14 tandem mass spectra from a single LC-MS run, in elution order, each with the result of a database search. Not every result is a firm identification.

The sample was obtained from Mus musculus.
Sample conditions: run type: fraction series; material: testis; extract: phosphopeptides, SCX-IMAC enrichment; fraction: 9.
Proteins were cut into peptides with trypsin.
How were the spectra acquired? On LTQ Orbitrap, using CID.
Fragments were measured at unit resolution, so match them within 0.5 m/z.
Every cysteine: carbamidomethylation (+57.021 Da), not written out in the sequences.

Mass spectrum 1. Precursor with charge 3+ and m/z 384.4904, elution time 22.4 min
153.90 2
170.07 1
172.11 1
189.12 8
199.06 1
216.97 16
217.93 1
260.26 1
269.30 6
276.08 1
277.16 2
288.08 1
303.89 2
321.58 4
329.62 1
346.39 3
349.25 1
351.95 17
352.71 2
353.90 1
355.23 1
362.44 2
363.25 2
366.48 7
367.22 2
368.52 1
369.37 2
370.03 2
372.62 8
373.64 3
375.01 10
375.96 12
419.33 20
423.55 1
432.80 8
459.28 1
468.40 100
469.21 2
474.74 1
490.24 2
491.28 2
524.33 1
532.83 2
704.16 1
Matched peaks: 269.30 y5(2+); 432.80 y7(2+) +CS(ph); 468.40 y8(2+) +A; 216.97 b2 +SE; 419.33 y8-H3PO4(2+); 375.96 b7-H3PO4(2+); 189.12 a2; 351.95 p-H3PO4(3+)
Call: SEACS(ph)PHVGK (very strong, 99%)

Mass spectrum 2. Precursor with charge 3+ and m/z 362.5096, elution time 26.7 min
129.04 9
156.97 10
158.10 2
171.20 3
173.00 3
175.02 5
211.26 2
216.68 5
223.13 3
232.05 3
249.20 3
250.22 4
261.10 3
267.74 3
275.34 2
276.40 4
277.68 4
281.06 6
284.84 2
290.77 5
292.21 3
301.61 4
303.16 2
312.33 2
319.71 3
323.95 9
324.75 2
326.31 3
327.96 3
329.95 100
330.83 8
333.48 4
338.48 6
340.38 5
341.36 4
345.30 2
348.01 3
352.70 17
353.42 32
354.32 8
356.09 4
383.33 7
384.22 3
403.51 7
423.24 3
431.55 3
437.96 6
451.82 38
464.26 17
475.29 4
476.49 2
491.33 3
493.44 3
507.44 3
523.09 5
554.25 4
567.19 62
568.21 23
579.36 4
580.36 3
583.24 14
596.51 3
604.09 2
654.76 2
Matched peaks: 175.02 y1 +R; 383.33 y3 +AH; 579.36 y5 +PV; 281.06 b2 +LS(ph); 156.97 y1-H2O or y2(2+); 329.95 p-H3PO4(3+); 384.22 y3 M+1
Call: LS(ph)PEPVAHR (very strong, 99%)

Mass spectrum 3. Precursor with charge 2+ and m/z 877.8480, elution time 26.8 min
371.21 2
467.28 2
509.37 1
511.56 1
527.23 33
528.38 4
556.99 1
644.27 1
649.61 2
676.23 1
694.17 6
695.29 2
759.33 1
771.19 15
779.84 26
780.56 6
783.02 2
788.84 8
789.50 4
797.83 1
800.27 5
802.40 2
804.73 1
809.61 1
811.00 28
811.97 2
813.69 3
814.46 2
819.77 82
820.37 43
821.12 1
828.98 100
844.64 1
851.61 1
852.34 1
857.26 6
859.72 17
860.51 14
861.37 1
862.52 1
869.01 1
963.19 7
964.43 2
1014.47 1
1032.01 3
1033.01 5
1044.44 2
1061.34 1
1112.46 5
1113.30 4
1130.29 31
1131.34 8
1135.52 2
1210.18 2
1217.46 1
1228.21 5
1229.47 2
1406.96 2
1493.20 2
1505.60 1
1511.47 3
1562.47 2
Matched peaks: 527.23 y5; 694.17 y6 +S(ph); 857.26 y7 +Y; 1511.47 y13; 1061.34 b9; 1228.21 b10 +S(ph); 759.33 y7-H3PO4; 800.27 b8-H3PO4; 963.19 b9-H3PO4; 1130.29 b10-H3PO4; 1562.47 b14-H2O; 828.98 p-H3PO4(2+); 528.38 y5 M+1; 695.29 y6 M+1; 1131.34 b10-H3PO4 M+1
Call: RSNATNS(ph)SYS(ph)PPTGR (weak, 50%) / RSNATNSS(ph)YS(ph)PPTGR (very weak, 25%) / RS(ph)NATNSSYS(ph)PPTGR (very weak, 10%) / RSNAT(ph)NSSYS(ph)PPTGR (very weak, 10%)

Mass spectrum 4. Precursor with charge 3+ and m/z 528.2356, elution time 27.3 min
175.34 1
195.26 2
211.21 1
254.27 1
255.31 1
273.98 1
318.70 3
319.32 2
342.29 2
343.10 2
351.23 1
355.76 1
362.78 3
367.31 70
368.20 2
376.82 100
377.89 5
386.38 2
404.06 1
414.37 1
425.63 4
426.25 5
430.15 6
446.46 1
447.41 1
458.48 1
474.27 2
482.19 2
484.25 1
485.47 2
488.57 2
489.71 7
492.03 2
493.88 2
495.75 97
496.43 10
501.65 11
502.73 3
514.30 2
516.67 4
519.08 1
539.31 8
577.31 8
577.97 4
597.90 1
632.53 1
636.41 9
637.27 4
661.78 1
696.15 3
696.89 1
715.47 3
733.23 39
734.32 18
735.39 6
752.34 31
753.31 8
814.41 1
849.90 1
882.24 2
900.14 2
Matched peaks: 539.31 y5; 636.41 y6 +P; 318.70 y6(2+); 733.23 y7 +P; 367.31 y7(2+); 900.14 y8 +S(ph); 577.31 y10(2+) +PR; 430.15 b3 +(ac)-ACR; 342.29 b5(2+) +PR; 752.34 b6-H3PO4; 376.82 b6-H3PO4(2+); 495.75 p-H3PO4(3+); 637.27 y6 M+1; 734.32 y7 M+1; 753.31 b6-H3PO4 M+1
Call: (ac)-ACRPRS(ph)PPGYGSR (very strong, 99%)

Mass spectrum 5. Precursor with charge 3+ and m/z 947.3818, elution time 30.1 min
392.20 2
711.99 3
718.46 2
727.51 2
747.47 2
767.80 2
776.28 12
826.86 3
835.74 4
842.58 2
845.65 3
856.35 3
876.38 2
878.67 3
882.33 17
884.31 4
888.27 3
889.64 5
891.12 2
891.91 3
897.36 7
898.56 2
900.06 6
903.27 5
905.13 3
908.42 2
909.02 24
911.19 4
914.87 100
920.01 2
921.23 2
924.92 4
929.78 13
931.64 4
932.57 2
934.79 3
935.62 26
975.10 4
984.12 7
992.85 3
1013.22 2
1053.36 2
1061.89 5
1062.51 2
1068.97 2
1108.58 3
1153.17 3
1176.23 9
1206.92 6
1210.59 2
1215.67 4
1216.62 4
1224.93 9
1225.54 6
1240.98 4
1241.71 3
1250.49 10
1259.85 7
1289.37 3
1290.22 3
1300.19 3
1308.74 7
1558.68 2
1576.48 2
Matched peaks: 856.35 y7; 711.99 y12(2+); 776.28 y13(2+) +E; 897.36 y15(2+) +LE; 1061.89 y18(2+) +NQS; 1224.93 y21(2+) +PTQ; 1308.74 y22(2+) +S(ph); 1289.37 b11; 835.74 b14(2+) +EHD; 900.06 b15(2+) +Q; 1215.67 b21(2+); 891.91 y16-H3PO4(2+); 1013.22 y18-H3PO4(2+); 1176.23 y21-H3PO4(2+); 1062.51 b10-H3PO4; 1250.49 b22-H3PO4(2+); 914.87 p-H3PO4(3+)
Call: SHS(ph)PTQNQSLEEHDQVSPSTCS(ph)PK (weak, 50%) / SHS(ph)PTQNQSLEEHDQVS(ph)PSTCSPK (very weak, 25%) / SHS(ph)PTQNQSLEEHDQVSPS(ph)TCSPK (very weak, 5%)

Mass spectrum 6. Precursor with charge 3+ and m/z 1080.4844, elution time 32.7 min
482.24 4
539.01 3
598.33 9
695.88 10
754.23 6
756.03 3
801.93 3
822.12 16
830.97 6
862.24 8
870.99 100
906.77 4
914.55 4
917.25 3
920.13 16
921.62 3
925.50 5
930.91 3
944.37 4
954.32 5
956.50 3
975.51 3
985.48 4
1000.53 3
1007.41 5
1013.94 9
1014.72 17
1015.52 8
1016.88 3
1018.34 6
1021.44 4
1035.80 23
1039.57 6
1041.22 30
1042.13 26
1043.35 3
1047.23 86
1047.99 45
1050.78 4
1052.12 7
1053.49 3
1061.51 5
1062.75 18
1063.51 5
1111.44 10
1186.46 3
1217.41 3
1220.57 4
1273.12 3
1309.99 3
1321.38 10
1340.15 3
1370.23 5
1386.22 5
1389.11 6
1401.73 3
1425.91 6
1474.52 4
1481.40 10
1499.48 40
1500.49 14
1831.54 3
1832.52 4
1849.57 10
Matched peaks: 598.33 y5; 1039.57 y9; 695.88 y12(2+) +PSS(ph); 870.99 y16(2+); 1014.72 y19(2+) +ATD; 1111.44 y21(2+) +PP; 1018.34 b10; 1499.48 b15; 1849.57 b19; 1021.44 y9-H2O; 1013.94 y20-H3PO4(2+); 1052.12 b22-H3PO4(2+); 822.12 y16-H3PO4(2+) or y15(2+); 1062.75 y21-H3PO4(2+) or y20(2+); 1321.38 b26(2+) or b27-H3PO4(2+); 1481.40 y28(2+) or b15-H2O; 1500.49 b15 M+1
Call: YGGSVGSRSS(ph)PPATDPGPVPSS(ph)PSQEPPTKR (very weak, 30%) / YGGS(ph)VGSRSSPPATDPGPVPSS(ph)PSQEPPTKR (very weak, 20%) / YGGSVGS(ph)RSSPPATDPGPVPSS(ph)PSQEPPTKR (very weak, 15%) / YGGSVGSRS(ph)SPPATDPGPVPSS(ph)PSQEPPTKR (very weak, 10%)

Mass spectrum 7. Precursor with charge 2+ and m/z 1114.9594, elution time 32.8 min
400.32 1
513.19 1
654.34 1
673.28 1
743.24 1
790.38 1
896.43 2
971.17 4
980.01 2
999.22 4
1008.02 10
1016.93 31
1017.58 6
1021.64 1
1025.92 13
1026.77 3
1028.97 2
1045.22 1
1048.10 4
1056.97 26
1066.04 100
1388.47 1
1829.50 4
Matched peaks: 513.19 y4; 999.22 b9; 1829.50 b15; 980.01 y16-H3PO4(2+); 971.17 a9; 1066.04 p-H3PO4(2+)
Call: TAS(ph)ETRSEGS(ph)EYEEIPKR (very weak, 35%) / TAS(ph)ET(ph)RSEGSEYEEIPKR (very weak, 25%) / TASETRS(ph)EGS(ph)EYEEIPKR (very weak, 10%) / TAS(ph)ETRS(ph)EGSEYEEIPKR (very weak, 10%)

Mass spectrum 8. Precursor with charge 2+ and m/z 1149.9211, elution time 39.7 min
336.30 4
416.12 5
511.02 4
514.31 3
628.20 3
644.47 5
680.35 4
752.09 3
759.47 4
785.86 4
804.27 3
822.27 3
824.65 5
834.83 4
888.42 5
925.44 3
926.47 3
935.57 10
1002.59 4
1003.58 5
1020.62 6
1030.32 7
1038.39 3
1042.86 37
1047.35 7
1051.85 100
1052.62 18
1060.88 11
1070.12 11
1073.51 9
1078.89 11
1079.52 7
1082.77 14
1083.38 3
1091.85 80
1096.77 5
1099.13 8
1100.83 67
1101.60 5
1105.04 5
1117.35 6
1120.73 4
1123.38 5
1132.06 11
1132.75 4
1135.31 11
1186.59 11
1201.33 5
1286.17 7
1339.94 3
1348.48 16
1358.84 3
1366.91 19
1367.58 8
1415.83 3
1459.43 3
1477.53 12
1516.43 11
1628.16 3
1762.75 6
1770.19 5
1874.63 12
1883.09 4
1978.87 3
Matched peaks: 416.12 y3 +LQR; 644.47 y5 +DL; 759.47 y6 +D; 888.42 y7 +E; 1003.58 y8 +D; 1348.48 y11 +SEE; 1477.53 y12 +E; 1874.63 y15 +S(ph)DD; 822.27 b6; 1038.39 b8 +ES; 1459.43 y12-H2O; 804.27 b6-H2O; 1100.83 p-H3PO4(2+)
Call: RTS(ph)S(ph)DDESEEDEDDLLQR (weak, 55%) / RT(ph)SS(ph)DDESEEDEDDLLQR (very weak, 25%) / RT(ph)S(ph)SDDESEEDEDDLLQR (very weak, 20%)

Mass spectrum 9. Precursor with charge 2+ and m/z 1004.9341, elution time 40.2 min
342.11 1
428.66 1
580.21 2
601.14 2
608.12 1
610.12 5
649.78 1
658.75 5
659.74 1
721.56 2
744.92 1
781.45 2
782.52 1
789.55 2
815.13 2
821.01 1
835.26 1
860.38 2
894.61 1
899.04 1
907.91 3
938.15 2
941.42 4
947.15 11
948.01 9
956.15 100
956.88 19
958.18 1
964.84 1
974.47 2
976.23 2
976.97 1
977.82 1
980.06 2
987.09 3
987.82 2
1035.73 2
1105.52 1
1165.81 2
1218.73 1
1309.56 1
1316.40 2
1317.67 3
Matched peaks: 781.45 y6; 658.75 y11(2+); 974.47 b8; 956.15 p-H3PO4(2+); 782.52 y6 M+1
Call: (ac)-TECFLPPSSS(ph)PSEHRR (moderate, 65%) / (ac)-TECFLPPSS(ph)SPSEHRR (very weak, 15%) / (ac)-TECFLPPSSSPS(ph)EHRR (very weak, 5%)

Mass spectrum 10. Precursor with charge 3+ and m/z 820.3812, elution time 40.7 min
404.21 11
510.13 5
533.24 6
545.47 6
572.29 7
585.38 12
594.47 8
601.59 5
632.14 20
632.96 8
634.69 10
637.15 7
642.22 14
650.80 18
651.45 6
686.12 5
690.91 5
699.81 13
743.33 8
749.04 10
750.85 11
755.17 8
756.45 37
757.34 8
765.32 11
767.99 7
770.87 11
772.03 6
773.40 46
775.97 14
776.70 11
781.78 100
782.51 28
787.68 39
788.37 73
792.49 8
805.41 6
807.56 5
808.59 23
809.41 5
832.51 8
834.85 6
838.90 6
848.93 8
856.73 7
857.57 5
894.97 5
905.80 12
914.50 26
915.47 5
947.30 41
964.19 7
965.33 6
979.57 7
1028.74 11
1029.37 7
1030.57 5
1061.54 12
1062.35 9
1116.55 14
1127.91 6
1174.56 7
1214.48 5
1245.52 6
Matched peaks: 404.21 y3 +CPK; 533.24 y4 +E; 632.14 y5 +V; 832.51 y7 +SL; 947.30 y8 +D; 1061.54 y9 +N; 1174.56 y10 +L; 1245.52 y11 +A; 750.85 y14(2+) +PSA; 792.49 b7; 1214.48 b11; 699.81 b13(2+) +AL; 756.45 b14(2+) +N; 914.50 b17(2+) +DSL; 964.19 b18(2+) +V; 1028.74 b19(2+) +E; 594.47 b12-H3PO4(2+); 650.80 b13-H3PO4(2+); 765.32 b15-H3PO4(2+); 848.93 b16-H2O(2+); 979.57 b19-H3PO4(2+); 634.69 b12-NH3(2+) or b12-H2O(2+); 1116.55 y20(2+) or b11-H3PO4; 787.68 p-H3PO4(3+); 632.96 y5 M+1; 1062.35 y9 M+1
Call: VKATS(ph)PKS(ph)PSAALNDSLVECPK (strong, 85%) / VKAT(ph)SPKS(ph)PSAALNDSLVECPK (very weak, 5%) / VKATS(ph)PKSPS(ph)AALNDSLVECPK (very weak, 5%)

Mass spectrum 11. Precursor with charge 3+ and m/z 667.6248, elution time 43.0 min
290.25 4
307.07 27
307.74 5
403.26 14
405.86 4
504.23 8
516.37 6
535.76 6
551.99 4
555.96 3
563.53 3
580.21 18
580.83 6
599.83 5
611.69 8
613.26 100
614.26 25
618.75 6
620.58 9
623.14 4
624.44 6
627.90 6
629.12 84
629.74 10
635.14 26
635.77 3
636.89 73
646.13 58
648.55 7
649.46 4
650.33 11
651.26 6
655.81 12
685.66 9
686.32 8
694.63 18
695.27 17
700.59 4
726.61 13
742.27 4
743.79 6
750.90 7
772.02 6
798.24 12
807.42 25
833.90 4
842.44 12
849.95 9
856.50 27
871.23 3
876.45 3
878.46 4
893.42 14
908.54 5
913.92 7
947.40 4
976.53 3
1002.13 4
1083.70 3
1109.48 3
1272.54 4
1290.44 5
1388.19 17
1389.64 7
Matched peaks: 290.25 y2 +DR; 403.26 y3 +I; 516.37 y4 +L; 726.61 y6 +LP; 1109.48 y9 +DS(ph)T; 849.95 y14(2+); 893.42 y15(2+) +S; 504.23 b9(2+); 856.50 b15(2+); 913.92 b16(2+) +D; 976.53 y8-H2O; 908.54 y16-H3PO4(2+); 629.12 b11-H2O(2+); 1290.44 b12-H3PO4; 646.13 b12-H3PO4(2+); 750.90 b14-H3PO4(2+); 807.42 b15-H3PO4(2+); 613.26 y5 or y10(2+); 635.14 p-H3PO4(3+)
Call: SQSSHSYDDS(ph)TLPLIDR (moderate, 65%) / SQSSHSYDDST(ph)LPLIDR (very weak, 30%)

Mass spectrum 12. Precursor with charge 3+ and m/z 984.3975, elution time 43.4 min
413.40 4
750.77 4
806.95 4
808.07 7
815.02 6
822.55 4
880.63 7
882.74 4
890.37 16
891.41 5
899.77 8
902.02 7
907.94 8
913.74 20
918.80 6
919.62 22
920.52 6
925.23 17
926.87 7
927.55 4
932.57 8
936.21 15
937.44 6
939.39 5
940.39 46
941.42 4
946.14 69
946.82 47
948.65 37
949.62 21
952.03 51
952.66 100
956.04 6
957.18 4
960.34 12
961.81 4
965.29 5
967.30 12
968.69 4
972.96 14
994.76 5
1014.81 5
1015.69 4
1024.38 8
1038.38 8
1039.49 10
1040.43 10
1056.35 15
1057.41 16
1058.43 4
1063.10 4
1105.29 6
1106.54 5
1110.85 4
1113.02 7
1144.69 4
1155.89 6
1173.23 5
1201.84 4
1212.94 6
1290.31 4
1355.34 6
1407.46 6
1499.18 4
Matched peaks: 413.40 y3 +HEK; 1105.29 y8; 948.65 y15(2+); 1057.41 y17(2+) +SM; 925.23 b9; 1056.35 b10 +M; 880.63 b16(2+); 1039.49 b10-NH3; 1024.38 b19-H3PO4(2+); 899.77 y14(2+) or y15-H3PO4(2+); 952.03 p-H3PO4(3+)
Call: ASTLHLSQSMPANCFNSS(ph)MNS(ph)IHEK (very weak, 35%) / ASTLHLSQSMPANCFNS(ph)S(ph)MNSIHEK (very weak, 30%) / ASTLHLSQSMPANCFNS(ph)SMNS(ph)IHEK (very weak, 25%)

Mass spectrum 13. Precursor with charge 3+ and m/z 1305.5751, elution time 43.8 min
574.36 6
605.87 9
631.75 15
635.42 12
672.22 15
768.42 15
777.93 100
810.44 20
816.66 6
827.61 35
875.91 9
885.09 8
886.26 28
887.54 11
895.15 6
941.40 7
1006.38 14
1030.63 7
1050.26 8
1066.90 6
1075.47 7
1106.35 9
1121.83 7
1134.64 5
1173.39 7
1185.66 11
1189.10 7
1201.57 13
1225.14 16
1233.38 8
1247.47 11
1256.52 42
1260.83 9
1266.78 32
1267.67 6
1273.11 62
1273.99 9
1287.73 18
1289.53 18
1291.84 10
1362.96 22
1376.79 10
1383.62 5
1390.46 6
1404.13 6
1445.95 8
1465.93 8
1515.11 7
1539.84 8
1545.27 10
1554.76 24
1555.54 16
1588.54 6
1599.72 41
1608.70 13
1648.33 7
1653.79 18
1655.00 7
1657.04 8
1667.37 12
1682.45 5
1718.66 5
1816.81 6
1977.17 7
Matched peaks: 635.42 y5; 1554.76 y16; 777.93 y16(2+); 1653.79 y17 +V; 827.61 y17(2+); 885.09 y18(2+) +D; 941.40 y19(2+) +L; 1050.26 y21(2+) +CG; 1106.35 y22(2+) +L; 1185.66 y24(2+) +SA; 1362.96 y27(2+) +PQE; 1445.95 y28(2+) +S(ph); 1599.72 y31(2+) +VAH; 1066.90 y31(3+); 1657.04 y32(2+) +D; 1225.14 y36(3+); 887.54 b9; 1816.81 b17; 1383.62 y14-NH3; 1465.93 y29-H3PO4(2+); 1648.33 y32-H2O(2+); 574.36 a6; 1273.11 p-H3PO4(3+)
Call: ELSSGQDVAHS(ph)PQESALCGLDVPGGEAAADGGHCLSQK (strong, 85%)

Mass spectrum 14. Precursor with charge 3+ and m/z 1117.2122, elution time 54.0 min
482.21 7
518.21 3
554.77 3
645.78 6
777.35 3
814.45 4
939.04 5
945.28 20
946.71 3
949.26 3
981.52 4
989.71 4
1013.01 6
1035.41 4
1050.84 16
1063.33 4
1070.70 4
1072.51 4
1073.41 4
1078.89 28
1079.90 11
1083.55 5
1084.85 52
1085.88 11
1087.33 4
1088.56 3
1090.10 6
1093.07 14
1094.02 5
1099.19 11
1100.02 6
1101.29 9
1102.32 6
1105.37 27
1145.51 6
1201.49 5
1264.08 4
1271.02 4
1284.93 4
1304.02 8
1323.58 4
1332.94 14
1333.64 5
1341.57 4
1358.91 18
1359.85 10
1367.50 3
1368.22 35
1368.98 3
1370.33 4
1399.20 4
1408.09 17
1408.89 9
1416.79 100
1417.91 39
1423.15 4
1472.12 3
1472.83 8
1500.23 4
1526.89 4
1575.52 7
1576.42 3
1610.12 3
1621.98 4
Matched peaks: 1201.49 y9; 1145.51 y19(2+); 1332.94 y23(2+); 1368.22 y24(2+) +A; 1416.79 y25(2+) +P; 1575.52 y28(2+) +STE; 1050.84 y28(3+); 518.21 b5; 777.35 y6-NH3; 1093.07 y18-H2O(2+); 945.28 b19-H2O(2+) or y25(3+); 1084.85 p-H3PO4(3+)
Call: LSSTEPAGSTESEMTKSSPLKIT(ph)LFLEEEK (moderate, 70%) / LSSTEPAGSTESEMTKSS(ph)PLKITLFLEEEK (very weak, 10%)